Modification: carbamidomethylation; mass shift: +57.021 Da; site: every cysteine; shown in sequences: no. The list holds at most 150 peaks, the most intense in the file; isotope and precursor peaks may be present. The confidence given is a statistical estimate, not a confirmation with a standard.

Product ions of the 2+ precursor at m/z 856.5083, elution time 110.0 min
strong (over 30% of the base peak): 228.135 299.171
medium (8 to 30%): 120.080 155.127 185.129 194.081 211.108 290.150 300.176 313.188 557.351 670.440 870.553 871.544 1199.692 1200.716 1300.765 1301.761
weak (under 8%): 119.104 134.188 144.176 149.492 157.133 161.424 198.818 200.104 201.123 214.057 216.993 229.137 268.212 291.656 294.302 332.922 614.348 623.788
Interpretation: VQALTTDISLIFAALK(+8.01) (99%)
Molecular formula: C73[13C]6H134N16[15N]2O23 | Monoisotopic mass: 1711.0011 Da | Precursor error: +0.5 ppm | Share of listed intensity explained: 80% | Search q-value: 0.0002 | Protein: La-related protein 1 (LARP1, Q6PKG0) | Location: 447-462 | Species: Homo sapiens | Observed mass: 1711.002 Da
Labelled peaks: {"120.080": "imm. F", "155.127": "y1", "157.133": "AL-28 internal", "185.129": "AL internal", "200.104": "QA internal", "201.123": "IS internal", "211.108": "b2-17", "228.135": "b2", "229.137": "b2 M+1", "268.212": "y2", "290.150": "FAA internal", "299.171": "b3", "300.176": "b3 M+1", "313.188": "QAL internal", "557.351": "y5", "614.348": "b6", "670.440": "y6", "870.553": "y8", "1199.692": "y11", "1300.765": "y12", "1301.761": "y12 M+1"}

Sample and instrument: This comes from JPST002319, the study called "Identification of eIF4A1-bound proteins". Sample from Homo sapiens. SILAC labelling (light naive, heavy SBP-eIF4A1); streptavidin pulldown from lysates; pulldowns pooled; LC-MS/MS on Q Exactive. The sample: strain: HEK293; material: cells; extract: streptavidin pulldown; silac mix: light naive cells vs heavy SBP-tagged eIF4A1-expressing cells. The peptides result from digestion with trypsin. Measured on Q Exactive.